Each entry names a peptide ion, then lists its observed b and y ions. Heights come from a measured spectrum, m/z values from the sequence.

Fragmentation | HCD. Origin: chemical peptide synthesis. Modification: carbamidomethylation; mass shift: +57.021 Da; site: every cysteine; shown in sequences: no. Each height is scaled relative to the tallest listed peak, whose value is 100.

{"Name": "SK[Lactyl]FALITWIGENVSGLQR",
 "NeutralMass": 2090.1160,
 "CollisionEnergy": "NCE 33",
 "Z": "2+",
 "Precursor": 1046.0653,
 "peaks": [[175.119,38.8,"y1"],[288.155,66.0,"b2"],[303.178,17.5,"y2"],[435.224,69.0,"b3"],[473.283,17.3,"y4"],[506.261,49.2,"b4"],[560.315,47.1,"y5"],[619.345,23.7,"b5"],[659.383,8.1,"y6"],[732.429,7.8,"b6"],[773.426,19.0,"y7"],[902.469,7.2,"y8"],[959.490,100.0,"y9"],[1072.575,41.7,"y10"]]}

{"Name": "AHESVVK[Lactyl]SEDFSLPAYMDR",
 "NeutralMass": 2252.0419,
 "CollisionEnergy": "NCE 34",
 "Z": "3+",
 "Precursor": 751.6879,
 "peaks": [[175.119,19.3,"y1"],[209.103,7.6,"b2"],[290.146,2.2,"y2"],[338.146,4.7,"b3"],[376.673,15.6,"y6^2+"],[412.219,2.3,"b7^2+"],[421.186,5.5,"y3"],[425.178,5.4,"b4"],[433.215,0.8,"y7^2+"],[455.735,1.6,"b8^2+"],[524.246,12.8,"b5"],[577.770,0.9,"b10^2+"],[584.250,11.1,"y4"],[623.315,20.2,"b6"],[651.304,1.2,"b11^2+"],[655.287,12.5,"y5"],[751.362,3.5,"b13^2+"],[752.340,100.0,"y6"],[823.431,18.0,"b7"],[865.409,10.8,"y14^2+"],[865.424,10.8,"y7"],[910.463,4.4,"b8"],[952.456,19.5,"y8"],[1039.505,3.2,"b9"],[1099.524,8.5,"y9"],[1154.532,10.8,"b10"],[1214.551,7.2,"y10"],[1301.601,2.2,"b11"],[1343.594,1.9,"y11"],[1388.633,2.7,"b12"],[1430.626,2.6,"y12"],[1501.717,1.0,"b13"]]}

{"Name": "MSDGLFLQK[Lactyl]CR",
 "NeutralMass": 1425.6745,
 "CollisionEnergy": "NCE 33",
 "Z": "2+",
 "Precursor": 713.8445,
 "peaks": [[175.119,100.0,"y1"],[219.080,43.7,"b2"],[334.107,23.4,"b3"],[388.708,3.1,"y5^2+"],[391.128,44.8,"b4"],[504.212,19.2,"b5"],[651.281,6.7,"b6"],[1093.582,50.3,"y8"]]}

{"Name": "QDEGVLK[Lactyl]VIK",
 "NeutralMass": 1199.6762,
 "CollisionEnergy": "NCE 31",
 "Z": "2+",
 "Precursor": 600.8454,
 "peaks": [[147.113,62.4,"y1"],[244.093,22.7,"b2"],[260.197,50.3,"y2"],[336.736,4.2,"y5^2+"],[359.265,26.7,"y3"],[373.135,5.9,"b3"],[386.271,0.4,"y6^2+"],[421.716,4.9,"b7^2+"],[559.381,50.3,"y4"],[672.465,100.0,"y5"],[771.534,12.2,"y6"],[828.555,40.4,"y7"],[957.598,25.6,"y8"],[1072.625,16.2,"y9"]]}

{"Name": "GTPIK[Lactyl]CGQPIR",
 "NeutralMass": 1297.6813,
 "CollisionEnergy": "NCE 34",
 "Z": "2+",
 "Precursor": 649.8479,
 "peaks": [[159.076,21.4,"b2"],[175.119,96.0,"y1"],[256.129,11.1,"b3"],[288.203,5.6,"y2"],[385.256,100.0,"y3"],[513.314,14.5,"y4"],[569.329,7.7,"b5"],[570.336,93.4,"y5"],[914.440,7.4,"b8"]]}

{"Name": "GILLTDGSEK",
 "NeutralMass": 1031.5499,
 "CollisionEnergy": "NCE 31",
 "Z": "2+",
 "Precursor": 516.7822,
 "peaks": [[147.113,12.0,"y1"],[171.113,82.0,"b2"],[268.122,6.5,"y5^2+"],[276.155,4.9,"y2"],[284.197,40.0,"b3"],[363.187,5.8,"y3"],[375.187,0.5,"y7^2+"],[397.281,1.2,"b4"],[420.209,23.3,"y4"],[431.729,1.8,"y8^2+"],[535.236,17.7,"y5"],[613.356,0.4,"b6"],[636.284,100.0,"y6"],[749.368,73.6,"y7"],[862.452,54.7,"y8"],[886.452,1.3,"b9"]]}

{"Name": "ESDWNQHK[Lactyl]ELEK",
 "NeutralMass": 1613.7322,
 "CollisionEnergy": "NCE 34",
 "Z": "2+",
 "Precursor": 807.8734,
 "peaks": [[147.113,100.0,"y1"],[276.155,42.2,"y2"],[332.109,27.2,"b3"],[389.239,29.0,"y3"],[518.282,29.9,"y4"],[718.398,40.9,"y5"],[855.457,64.9,"y6"],[1097.559,46.3,"y8"],[1226.507,27.3,"b9"]]}

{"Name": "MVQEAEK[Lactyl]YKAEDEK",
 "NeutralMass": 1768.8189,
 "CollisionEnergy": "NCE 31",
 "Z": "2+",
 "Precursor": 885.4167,
 "peaks": [[147.113,52.6,"y1"],[231.116,68.7,"b2"],[276.155,100.0,"y2"],[359.175,77.8,"b3"],[391.182,43.3,"y3"],[488.217,24.2,"b4"],[520.225,26.0,"y4"],[541.772,2.0,"y8^2+"],[559.254,22.9,"b5"],[591.262,79.8,"y5"],[606.293,6.3,"y9^2+"],[641.812,19.8,"y10^2+"],[688.297,14.4,"b6"],[690.329,4.1,"b11^2+"],[719.357,50.3,"y6"],[770.362,56.0,"y12^2+"],[812.364,4.5,"b13^2+"],[819.896,44.0,"y13^2+"],[882.420,45.8,"y7"],[888.413,14.6,"b7"],[1051.476,12.6,"b8"],[1082.536,51.1,"y8"],[1179.571,3.9,"b9"],[1211.579,49.5,"y9"],[1250.609,26.0,"b10"],[1282.616,66.4,"y10"],[1379.651,10.1,"b11"],[1411.659,42.7,"y11"],[1494.678,16.8,"b12"],[1539.717,22.8,"y12"],[1623.721,3.4,"b13"]]}

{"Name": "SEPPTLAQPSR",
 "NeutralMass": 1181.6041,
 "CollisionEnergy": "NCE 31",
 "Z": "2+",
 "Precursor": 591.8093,
 "peaks": [[175.119,8.2,"y1"],[217.082,5.7,"b2"],[262.151,1.1,"y2"],[314.135,1.7,"b3"],[336.195,0.4,"y6^2+"],[359.204,4.0,"y3"],[411.187,1.9,"b4"],[435.246,12.5,"y8^2+"],[483.772,100.0,"y9^2+"],[487.262,4.6,"y4"],[512.235,0.7,"b5"],[558.299,5.5,"y5"],[625.319,0.4,"b6"],[671.383,3.8,"y6"],[696.356,0.6,"b7"],[772.431,6.3,"y7"],[824.415,0.6,"b8"],[869.484,14.4,"y8"],[921.468,0.4,"b9"],[966.537,8.5,"y9"]]}

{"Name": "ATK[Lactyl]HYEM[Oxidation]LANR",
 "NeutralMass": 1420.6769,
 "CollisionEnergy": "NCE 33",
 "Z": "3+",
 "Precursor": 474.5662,
 "peaks": [[173.092,17.5,"b2"],[175.119,57.2,"y1"],[289.162,28.2,"y2"],[360.199,100.0,"y3"],[401.690,10.3,"b6^2+"],[473.283,76.7,"y4"],[510.267,10.3,"b4"],[525.245,42.3,"y8^2+"],[620.318,20.6,"y5"],[625.303,20.3,"y9^2+"],[673.330,8.8,"b5"],[675.827,8.8,"y10^2+"],[749.361,19.9,"y6"],[802.373,15.1,"b6"],[912.424,31.6,"y7"],[949.408,7.6,"b7"],[1049.483,11.1,"y8"]]}

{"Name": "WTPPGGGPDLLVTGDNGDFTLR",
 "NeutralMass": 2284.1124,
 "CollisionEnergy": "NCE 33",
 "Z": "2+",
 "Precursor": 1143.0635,
 "peaks": [[175.119,5.8,"y1"],[288.134,1.6,"b2"],[288.203,1.2,"y2"],[389.251,1.2,"y3"],[536.319,11.9,"y4"],[651.346,0.5,"y5"],[708.367,2.1,"y6"],[822.410,13.4,"y7"],[937.437,1.6,"y8"],[950.974,14.8,"y19^2+"],[978.468,0.5,"b10"],[994.459,9.2,"y9"],[999.500,100.0,"y20^2+"],[1050.024,0.7,"y21^2+"],[1095.506,18.7,"y10"],[1194.575,16.7,"y11"],[1307.659,11.5,"y12"],[1420.743,12.6,"y13"],[1463.717,1.5,"b15"],[1535.770,0.9,"y14"],[1632.823,3.6,"y15"],[1689.844,2.3,"y16"],[1746.866,1.9,"y17"],[1803.887,3.8,"y18"],[1900.940,4.8,"y19"],[1997.993,1.5,"y20"]]}